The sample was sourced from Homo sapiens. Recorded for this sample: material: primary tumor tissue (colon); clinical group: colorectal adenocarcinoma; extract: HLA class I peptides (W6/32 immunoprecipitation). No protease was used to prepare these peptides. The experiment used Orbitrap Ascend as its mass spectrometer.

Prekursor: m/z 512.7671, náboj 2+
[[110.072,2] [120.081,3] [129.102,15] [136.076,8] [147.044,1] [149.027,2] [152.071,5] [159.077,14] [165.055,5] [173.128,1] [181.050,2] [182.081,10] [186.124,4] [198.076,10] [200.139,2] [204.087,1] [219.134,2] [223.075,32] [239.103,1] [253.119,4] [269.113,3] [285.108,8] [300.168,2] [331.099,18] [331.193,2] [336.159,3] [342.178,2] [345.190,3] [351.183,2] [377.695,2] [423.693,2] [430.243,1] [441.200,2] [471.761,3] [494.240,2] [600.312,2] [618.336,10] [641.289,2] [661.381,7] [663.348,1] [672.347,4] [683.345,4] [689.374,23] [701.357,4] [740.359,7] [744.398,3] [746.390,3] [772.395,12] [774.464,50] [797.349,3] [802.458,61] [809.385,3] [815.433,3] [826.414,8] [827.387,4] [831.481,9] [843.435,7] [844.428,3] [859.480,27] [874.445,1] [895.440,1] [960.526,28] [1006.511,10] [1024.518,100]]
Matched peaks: [(223.075, "y2 +GM[Oxidation]"), (336.159, "y3 +I"), (618.336, "b5"), (689.374, "b6 +A"), (345.190, "b6 2+"), (802.458, "b7 +I"), (859.480, "b8 +G"), (430.243, "b8 2+"), (159.077, "y2-CH4SO"), (672.347, "b6-NH3"), (661.381, "a6"), (774.464, "a7"), (831.481, "a8"), (1024.518, "prec"), (120.081, "imm. F")]
Match: RKFGEAIGM[Oxidation]
Estimated confidence: very high
Other possibilities: none found
Calculated mass: 1023.5172 Da | Precursor error: +2.4 ppm | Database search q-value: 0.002 | Species: Homo sapiens | Precursor neutral mass: 1023.520 Da